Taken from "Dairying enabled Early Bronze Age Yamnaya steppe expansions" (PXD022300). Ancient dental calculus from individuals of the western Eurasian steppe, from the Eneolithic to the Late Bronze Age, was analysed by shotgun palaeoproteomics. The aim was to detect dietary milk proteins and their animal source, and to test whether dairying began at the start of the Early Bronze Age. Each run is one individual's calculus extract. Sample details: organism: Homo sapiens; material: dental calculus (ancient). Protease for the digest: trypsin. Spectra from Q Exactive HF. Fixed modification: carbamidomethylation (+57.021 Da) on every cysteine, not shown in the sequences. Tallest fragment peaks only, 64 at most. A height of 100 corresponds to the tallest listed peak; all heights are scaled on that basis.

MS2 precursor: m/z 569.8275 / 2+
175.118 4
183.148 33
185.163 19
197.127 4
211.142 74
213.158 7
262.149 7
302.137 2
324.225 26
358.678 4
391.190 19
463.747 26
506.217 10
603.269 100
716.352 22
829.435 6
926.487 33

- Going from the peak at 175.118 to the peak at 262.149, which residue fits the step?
  The separation is 87.031, consistent with serine (S) at residue mass 87.032.

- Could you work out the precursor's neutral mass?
  With 1.00728 as the proton mass, (m/z − 1.00728) × 2 = 1137.640 Da.

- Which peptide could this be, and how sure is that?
  1) IVPIIPDESR 0.99

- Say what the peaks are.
  y5 at 603.269 | PI internal at 211.142 | PI-CO internal at 183.148 | y8 at 926.487 | y8(2+) at 463.747 | PII internal at 324.225 | y6 at 716.352 | y3 at 391.190 | a2 at 185.163 | y4 at 506.217 | b2 at 213.158 | y2 at 262.149 | y7 at 829.435 | y1 at 175.118 | VP internal at 197.127 | y6(2+) at 358.678 | y5(2+) at 302.137